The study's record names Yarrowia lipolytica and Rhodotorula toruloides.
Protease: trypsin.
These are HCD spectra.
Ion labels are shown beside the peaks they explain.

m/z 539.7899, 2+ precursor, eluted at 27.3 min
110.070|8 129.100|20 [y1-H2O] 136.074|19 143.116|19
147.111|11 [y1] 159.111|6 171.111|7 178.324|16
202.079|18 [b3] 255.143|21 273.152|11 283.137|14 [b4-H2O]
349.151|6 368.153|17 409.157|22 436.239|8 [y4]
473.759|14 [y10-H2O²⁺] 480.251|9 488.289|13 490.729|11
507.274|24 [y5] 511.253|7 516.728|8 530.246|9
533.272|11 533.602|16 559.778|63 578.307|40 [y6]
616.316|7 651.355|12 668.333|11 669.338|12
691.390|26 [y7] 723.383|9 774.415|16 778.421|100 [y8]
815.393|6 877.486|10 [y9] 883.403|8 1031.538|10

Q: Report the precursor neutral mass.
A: 1077.565 Da. Working: subtract the proton mass 1.00728 from the m/z, then multiply by 2.

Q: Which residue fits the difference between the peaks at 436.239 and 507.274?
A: Between the peaks lies a gap of 71.035, matching alanine (A), for which the residue mass is 71.037.

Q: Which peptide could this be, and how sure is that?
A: GGSVSLAASTTK (0.99)

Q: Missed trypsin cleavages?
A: It has none.